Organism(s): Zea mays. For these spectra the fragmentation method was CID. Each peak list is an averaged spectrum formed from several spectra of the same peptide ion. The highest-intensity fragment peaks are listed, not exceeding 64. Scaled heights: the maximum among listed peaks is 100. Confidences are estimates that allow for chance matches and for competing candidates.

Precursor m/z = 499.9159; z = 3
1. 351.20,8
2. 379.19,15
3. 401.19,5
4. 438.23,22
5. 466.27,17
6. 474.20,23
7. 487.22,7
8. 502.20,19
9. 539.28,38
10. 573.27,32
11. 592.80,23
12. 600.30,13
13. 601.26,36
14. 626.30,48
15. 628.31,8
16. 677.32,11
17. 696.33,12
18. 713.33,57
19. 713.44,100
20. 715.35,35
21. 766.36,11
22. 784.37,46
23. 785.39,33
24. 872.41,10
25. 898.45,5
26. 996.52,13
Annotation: y3 +FGK at 351.20 | y4 +S at 438.23 | y5 +T at 539.28 | y6 +S at 626.30 | y7 +S at 713.33 | y8 +A at 784.37 | y10 +VI at 996.52 | b5 at 502.20 | b6 +V at 601.26 | b8 +IA at 785.39 | b9 +S at 872.41 | y8-H2O at 766.36 | b7-H2O at 696.33 | a5 at 474.20 | a6 at 573.27 | internal-YSHV at 487.22
ID: GGYSHVIASSTSFGK
Conf.: 0.99
Mods: none; Chemical formula: C66H100N18O22; Calculated monoisotopic mass: 1496.7260 Da; Intensity explained: 64%; Cleavages seen: 8 of 14; Residues the ladder does not order: G1-H5, F13-K15